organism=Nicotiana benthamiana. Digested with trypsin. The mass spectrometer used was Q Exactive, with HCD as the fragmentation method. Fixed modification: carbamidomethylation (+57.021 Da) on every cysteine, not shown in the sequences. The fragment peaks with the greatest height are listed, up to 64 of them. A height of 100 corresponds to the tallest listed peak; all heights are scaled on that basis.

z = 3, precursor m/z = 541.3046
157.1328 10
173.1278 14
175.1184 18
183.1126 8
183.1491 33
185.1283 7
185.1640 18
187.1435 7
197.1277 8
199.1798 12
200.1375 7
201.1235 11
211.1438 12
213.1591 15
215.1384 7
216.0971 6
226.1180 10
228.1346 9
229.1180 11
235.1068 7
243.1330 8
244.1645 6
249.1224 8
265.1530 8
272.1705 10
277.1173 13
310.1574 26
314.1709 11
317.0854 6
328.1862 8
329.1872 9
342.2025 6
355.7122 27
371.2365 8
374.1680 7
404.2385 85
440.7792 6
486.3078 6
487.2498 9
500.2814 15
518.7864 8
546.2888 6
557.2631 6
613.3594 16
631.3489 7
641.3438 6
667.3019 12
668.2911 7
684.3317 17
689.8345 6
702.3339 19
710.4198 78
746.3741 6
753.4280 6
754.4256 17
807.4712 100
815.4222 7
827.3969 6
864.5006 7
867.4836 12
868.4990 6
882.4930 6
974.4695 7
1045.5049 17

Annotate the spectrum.
175.1184 y1 +R | 272.1705 y2 +P | 371.2365 y3 +V | 500.2814 y4 +E | 613.3594 y5 +L | 710.4198 y6 +P | 355.7122 y6²⁺ | 807.4712 y7 +P | 404.2385 y7²⁺ | 374.1680 b4 | 487.2498 b5 +L | 702.3339 b7 +SQ | 815.4222 b8 +L | 684.3317 b7-H2O | 173.1278 internal LS-CO | 183.1126 internal LS-H2O | 183.1491 internal LP-CO | 197.1277 internal VP | 200.1375 internal NL-CO | 201.1235 internal LS | 211.1438 internal LP | 215.1384 internal LE-CO | 216.0971 internal SQ | 228.1346 internal NL | 229.1180 internal EV | 243.1330 internal LE | 342.2025 internal LEV

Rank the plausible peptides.
TTGNLSQLPPLEVPR
Assignment confidence: confident